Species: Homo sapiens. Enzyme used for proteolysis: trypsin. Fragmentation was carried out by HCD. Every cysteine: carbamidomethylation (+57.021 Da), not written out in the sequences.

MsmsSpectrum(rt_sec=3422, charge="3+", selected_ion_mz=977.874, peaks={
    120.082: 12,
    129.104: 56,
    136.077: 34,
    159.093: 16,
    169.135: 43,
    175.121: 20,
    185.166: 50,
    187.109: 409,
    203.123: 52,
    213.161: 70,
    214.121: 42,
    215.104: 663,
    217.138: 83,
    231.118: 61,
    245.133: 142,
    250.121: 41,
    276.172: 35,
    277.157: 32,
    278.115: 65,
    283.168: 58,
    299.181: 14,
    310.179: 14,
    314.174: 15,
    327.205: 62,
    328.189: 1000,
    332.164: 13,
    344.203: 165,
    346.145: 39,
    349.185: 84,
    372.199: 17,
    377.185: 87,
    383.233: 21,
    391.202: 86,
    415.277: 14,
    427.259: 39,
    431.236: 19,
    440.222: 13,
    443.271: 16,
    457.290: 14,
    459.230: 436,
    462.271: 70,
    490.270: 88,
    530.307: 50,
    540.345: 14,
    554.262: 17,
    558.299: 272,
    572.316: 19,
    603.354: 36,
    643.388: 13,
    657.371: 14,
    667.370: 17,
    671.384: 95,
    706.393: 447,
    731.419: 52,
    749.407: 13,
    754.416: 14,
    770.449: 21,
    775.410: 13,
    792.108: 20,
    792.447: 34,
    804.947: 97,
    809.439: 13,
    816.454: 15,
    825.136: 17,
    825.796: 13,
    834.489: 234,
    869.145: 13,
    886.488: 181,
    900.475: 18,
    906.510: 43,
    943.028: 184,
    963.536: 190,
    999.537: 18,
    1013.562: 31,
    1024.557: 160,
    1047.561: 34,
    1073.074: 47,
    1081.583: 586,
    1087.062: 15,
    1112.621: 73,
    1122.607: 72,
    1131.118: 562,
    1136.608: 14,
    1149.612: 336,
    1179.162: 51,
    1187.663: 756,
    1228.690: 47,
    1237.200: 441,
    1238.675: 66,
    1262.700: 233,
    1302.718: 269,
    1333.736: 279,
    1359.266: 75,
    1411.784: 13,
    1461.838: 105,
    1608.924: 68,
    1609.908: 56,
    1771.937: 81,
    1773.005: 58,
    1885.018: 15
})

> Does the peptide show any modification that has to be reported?
No, none.

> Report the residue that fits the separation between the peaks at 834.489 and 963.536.
The two peaks differ by 129.047; this matches glutamate (E), residue mass 129.043.

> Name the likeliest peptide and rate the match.
DVLMVLVNYIYFKALWEKPFISSR
Estimated confidence: 0.99

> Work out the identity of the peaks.
328.19 = b3 | 1187.66 = y19^2 | 215.10 = b2 | 1081.58 = y17^2 | 1131.12 = y18^2 | 706.39 = y6 | 1237.20 = y20^2 | 459.23 = b4 | 187.11 = a2 | 1149.61 = y9 | 1333.74 = y11 | 558.30 = b5 | 1302.72 = y21^2 | 834.49 = y7 | 1262.70 = y10 | 963.54 = y8 | 943.03 = y15^2 | 886.49 = y14^2 | 344.20 = VLM internal | 1024.56 = y16^2 | 245.13 = LM internal | 1461.84 = y12 | 804.95 = y13^2 | 671.38 = b6 | 490.27 = LVNY internal | 377.19 = VNY internal | 391.20 = NYI internal | 349.19 = y3 | 217.14 = LM-CO internal | 1359.27 = y22^2 | 1122.61 = y18-NH3^2 | 213.16 = VL internal | 462.27 = y4 | 278.12 = NY internal | 327.21 = LVN internal | 231.12 = MV internal | 203.12 = MV-CO internal | 731.42 = y12^2 | 530.31 = a5 | 185.17 = VL-CO internal | 1228.69 = y20-NH3^2 | 1073.07 = y17-NH3^2 | 906.51 = y22^3 | 214.12 = VN internal | 250.12 = NY-CO internal | 276.17 = FK internal | 136.08 = Imm-Y | 1047.56 = b9 | 277.16 = YI internal | 770.45 = b7 | 175.12 = y1 | 431.24 = a4 | 667.37 = y11^2 | 554.26 = NYIY internal | 159.09 = Imm-W | 443.27 = VLMV internal | 457.29 = LMVL internal | 310.18 = b3-H2O | 643.39 = a6 | 440.22 = YIY internal | 120.08 = Imm-F